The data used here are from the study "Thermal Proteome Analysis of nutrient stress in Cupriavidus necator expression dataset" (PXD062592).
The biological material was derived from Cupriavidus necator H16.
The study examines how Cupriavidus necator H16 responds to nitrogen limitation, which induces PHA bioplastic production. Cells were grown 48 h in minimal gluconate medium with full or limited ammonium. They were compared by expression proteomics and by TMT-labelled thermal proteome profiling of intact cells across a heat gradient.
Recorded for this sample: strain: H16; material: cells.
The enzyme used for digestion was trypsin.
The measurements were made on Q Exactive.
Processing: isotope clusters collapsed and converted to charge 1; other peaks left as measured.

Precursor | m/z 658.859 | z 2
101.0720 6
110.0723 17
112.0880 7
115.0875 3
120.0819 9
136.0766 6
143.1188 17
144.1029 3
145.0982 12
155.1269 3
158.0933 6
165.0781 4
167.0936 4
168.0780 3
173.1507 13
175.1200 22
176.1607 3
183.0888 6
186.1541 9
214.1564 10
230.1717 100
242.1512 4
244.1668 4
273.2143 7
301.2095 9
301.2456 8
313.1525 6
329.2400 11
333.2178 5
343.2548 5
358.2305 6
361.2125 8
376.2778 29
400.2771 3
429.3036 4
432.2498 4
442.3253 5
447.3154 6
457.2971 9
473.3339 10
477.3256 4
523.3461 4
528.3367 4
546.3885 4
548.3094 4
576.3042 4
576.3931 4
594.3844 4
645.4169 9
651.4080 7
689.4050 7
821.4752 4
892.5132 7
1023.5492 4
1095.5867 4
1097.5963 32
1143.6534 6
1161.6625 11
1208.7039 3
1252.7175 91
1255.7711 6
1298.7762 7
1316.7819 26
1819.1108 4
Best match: [TMT6plex]-MAGSM[Oxidation]AFK[TMT6plex]
Confidence in the match: 0.90
Other candidates: -
Calculated monoisotopic mass: 1315.7034 Da | Share of listed intensity explained: 28% | Bond coverage: 6 of 7 | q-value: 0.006 | Protein's organism: Cupriavidus necator | Measured neutral mass: 1315.703 Da
Fragment assignments: {"120.08": "immonium F", "230.17": "cleaved tag", "333.22": "a1+", "361.21": "b1+", "376.28": "y1+", "432.25": "b2+", "523.35": "y2+", "548.31": "a4+", "576.30": "b4+", "594.38": "y3+", "821.48": "y6-CH4SO+", "892.51": "y7-CH4SO+"}